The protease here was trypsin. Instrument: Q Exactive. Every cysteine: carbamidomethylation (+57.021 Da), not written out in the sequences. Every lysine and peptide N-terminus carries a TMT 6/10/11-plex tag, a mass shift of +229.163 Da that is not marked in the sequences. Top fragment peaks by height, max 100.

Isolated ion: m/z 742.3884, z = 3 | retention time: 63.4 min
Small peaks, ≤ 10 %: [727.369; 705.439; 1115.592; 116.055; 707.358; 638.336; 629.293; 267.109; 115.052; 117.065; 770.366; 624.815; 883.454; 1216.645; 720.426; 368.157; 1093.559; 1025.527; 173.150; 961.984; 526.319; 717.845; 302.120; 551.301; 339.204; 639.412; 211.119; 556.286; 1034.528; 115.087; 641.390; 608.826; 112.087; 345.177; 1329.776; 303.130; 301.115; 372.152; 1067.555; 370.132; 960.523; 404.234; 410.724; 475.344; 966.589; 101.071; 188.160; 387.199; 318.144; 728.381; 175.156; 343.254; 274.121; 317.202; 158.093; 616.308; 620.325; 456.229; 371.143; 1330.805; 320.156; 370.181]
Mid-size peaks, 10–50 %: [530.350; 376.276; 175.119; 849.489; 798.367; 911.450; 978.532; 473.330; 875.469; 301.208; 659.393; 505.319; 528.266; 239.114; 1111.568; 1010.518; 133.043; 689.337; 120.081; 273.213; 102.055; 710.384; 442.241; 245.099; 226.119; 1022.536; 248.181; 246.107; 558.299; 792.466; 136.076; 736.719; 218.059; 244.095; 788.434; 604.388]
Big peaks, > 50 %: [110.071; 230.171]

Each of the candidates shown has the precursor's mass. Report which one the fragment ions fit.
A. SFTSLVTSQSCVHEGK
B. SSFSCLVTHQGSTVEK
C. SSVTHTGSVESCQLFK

SSFSCLVTHQGSTVEK, candidate B.

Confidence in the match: strong, 90%
Annotated peaks: {"y1 +K": 376.276, "y2 +E": 505.319, "y3 +V": 604.388, "y4 +T": 705.439, "y5 +S": 792.466, "y6 +G": 849.489, "b1 +S": 317.202, "b2 +S": 404.234, "b3 +F": 551.301, "b4 +S": 638.336, "b5 +C": 798.367, "b6 +L": 911.450, "b7 +V": 1010.518, "b8 +T": 1111.568, "b9^2+ +H": 624.815, "y7-NH3": 960.523, "b4-H2O": 620.325, "b8-H2O": 1093.559, "a5": 770.366, "a6": 883.454, "precursor-NH3^3+": 736.719, "internal-GST": 246.107, "internal-GSTV": 345.177, "Imm-Q": 101.071, "Imm-E": 102.055, "Imm-H": 110.071, "Imm-F": 120.081, "Imm-C(cam)": 133.043, "whole tag": 230.171}